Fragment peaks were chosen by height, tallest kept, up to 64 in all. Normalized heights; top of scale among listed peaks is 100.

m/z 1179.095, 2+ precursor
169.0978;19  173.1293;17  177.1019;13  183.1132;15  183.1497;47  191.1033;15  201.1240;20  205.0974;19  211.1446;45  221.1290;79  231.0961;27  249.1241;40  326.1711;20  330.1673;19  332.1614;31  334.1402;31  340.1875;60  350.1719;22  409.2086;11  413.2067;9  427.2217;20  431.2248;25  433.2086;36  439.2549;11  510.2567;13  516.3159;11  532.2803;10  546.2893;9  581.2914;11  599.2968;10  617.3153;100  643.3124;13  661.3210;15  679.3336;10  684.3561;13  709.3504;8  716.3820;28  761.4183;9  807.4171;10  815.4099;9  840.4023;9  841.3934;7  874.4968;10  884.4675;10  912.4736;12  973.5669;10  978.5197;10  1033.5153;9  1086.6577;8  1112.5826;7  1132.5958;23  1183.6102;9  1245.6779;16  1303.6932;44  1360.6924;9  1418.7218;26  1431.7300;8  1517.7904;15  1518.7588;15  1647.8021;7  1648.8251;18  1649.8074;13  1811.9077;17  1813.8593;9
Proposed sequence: GFEVIYMVDPIDEYAVQQLK
Certainty: 0.99
PTMs: none
Molecular formula: C109H165N23O33S
Explained intensity: 23%
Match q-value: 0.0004
Taxon: Plasmodium falciparum
Neutral mass: 2356.175 Da
Matched peaks: 1303.69 [y11]; 433.21 [b4]; 334.14 [b3]; 1418.72 [y12]; 326.17 [int DPI]; 205.10 [b2]; 1648.83 [y14]; 1811.91 [y15]; 1517.79 [y13]; 177.10 [a2]; 516.32 [y4]; 978.52 [y8]; 546.29 [b5]; 840.40 [b7]; 709.35 [b6]

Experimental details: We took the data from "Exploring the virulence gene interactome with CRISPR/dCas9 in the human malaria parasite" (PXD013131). Sample organism: Plasmodium falciparum 3D7. The study identifies proteins associated with var virulence gene regulatory elements in Plasmodium falciparum by targeting a tagged, catalytically inactive Cas9 to var promoters or introns, cross-linking, and immunoprecipitating chromatin for label-free proteomics. A non-targeted dCas9 strain served as background control, with replicate immunoprecipitations per strain. Experimental condition: strain: 3D7. Proteins were digested with trypsin. Peptides were fragmented with HCD and the spectra were recorded on Q Exactive HF-X.